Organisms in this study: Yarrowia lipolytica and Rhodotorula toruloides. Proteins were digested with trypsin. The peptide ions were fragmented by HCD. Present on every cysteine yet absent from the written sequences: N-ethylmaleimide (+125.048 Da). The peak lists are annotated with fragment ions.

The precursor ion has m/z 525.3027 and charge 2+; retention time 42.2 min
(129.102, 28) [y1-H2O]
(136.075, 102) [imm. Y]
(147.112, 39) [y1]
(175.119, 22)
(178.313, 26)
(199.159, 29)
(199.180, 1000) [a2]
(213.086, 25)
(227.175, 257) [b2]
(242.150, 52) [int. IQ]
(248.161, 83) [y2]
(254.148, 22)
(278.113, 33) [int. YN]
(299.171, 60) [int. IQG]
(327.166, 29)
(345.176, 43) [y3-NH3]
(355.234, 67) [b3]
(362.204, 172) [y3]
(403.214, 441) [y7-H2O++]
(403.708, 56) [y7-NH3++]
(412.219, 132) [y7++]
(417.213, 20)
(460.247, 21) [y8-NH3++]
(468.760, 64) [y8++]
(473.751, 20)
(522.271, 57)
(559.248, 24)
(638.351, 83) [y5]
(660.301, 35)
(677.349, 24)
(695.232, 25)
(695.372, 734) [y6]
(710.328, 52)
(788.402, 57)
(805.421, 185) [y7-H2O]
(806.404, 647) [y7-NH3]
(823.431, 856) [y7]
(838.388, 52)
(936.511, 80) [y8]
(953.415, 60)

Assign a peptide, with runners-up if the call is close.
LIQGLYNTK (confident)